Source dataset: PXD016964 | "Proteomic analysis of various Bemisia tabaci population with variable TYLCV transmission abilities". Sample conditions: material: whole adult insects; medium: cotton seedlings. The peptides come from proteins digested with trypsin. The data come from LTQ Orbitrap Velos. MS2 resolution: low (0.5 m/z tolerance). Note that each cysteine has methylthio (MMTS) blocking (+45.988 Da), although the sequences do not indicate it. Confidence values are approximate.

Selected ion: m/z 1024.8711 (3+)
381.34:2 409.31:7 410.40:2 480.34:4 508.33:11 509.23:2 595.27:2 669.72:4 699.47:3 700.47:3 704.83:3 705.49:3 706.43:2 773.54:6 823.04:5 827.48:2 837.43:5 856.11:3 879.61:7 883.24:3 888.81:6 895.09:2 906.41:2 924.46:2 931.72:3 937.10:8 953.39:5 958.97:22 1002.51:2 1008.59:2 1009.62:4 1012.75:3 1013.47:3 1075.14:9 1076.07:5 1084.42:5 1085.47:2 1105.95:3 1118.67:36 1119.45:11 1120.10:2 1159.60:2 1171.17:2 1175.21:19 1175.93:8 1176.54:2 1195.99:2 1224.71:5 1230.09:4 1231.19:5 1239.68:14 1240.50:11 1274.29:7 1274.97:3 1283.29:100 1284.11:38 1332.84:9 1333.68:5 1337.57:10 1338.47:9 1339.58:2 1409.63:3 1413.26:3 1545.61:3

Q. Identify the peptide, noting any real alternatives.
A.
1. [-17.0265]-QSPLVSELSLYDIVHAPGVAADLSHIETK: 99%

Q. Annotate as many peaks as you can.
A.
m/z 508.33: b5
m/z 509.23: b5 M+1
m/z 595.27: b6
m/z 704.83: y14^2
m/z 773.54: y15^2
m/z 823.04: y16^2
m/z 827.48: y7
m/z 837.43: b8
m/z 879.61: y17^2
m/z 906.41: b9-H2O
m/z 924.46: b9
m/z 937.10: y18^2
m/z 958.97: y27^3
m/z 1013.47: y9
m/z 1075.14: y20^2
m/z 1084.42: y10
m/z 1085.47: y10 M+1
m/z 1118.67: y21^2
m/z 1175.21: y22^2
m/z 1239.68: y23^2
m/z 1240.50: y12
m/z 1283.29: y24^2
m/z 1332.84: y25^2
m/z 1337.57: y13
m/z 1338.47: y13 M+1
m/z 1413.26: b27^2
m/z 1545.61: y15

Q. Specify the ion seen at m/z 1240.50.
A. m/z 1240.50 corresponds to y12, i.e. the last 12 residues (GVAADLSHIETK), charge 1+.

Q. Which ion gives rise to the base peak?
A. Ion y24^2 is the peak at m/z 1283.29: the last 24 residues (SELSLYDIVHAPGVAADLSHIETK), charge 2+.